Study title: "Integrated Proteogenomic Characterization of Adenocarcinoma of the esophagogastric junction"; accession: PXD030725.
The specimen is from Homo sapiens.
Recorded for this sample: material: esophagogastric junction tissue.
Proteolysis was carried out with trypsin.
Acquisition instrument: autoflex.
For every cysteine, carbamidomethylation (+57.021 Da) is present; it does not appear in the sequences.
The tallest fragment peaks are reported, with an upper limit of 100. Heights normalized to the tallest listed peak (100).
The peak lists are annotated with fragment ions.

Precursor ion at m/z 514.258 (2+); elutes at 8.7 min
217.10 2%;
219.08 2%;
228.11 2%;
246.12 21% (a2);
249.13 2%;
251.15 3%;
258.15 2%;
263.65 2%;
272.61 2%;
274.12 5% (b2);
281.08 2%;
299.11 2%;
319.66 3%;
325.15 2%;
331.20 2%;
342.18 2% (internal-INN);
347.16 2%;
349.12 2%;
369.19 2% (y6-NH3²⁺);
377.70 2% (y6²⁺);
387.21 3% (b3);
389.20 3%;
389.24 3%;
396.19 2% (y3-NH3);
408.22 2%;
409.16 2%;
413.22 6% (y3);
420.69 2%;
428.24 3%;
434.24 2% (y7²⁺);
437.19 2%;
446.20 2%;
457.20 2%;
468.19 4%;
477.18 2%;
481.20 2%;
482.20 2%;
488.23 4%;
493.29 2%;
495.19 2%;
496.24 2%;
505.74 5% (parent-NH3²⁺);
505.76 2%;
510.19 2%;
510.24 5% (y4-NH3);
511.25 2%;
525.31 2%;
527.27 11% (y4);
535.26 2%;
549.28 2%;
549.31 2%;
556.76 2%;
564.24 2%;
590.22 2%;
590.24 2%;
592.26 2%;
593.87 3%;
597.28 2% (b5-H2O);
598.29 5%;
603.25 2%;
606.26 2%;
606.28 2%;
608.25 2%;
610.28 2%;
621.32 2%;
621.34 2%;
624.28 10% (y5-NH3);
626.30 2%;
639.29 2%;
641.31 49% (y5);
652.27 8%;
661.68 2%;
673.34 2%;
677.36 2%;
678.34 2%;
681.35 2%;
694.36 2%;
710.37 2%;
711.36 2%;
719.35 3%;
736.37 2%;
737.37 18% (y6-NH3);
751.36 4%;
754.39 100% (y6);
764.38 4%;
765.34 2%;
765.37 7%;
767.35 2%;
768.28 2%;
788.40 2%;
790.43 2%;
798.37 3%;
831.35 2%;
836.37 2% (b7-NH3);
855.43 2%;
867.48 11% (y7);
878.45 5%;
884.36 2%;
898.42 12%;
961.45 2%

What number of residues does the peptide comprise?
8 amino acid residues.

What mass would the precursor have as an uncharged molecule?
Evaluating 2 × (m/z − 1.00728) gives 1026.501 Da.

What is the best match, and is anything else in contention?
1) CIINNTHR [confident, 99%]

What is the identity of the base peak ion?
mz=754.39; ion=y6; description=the last 6 residues (INNTHR), charge 1+

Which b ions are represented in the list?
b2 and b3.

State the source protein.
Ubiquitin carboxyl-terminal hydrolase 9X (USP9X, Q93008), residues 147 to 154 (other genes whose proteins hold it: 1).

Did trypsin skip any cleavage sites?
Missed cleavages: none.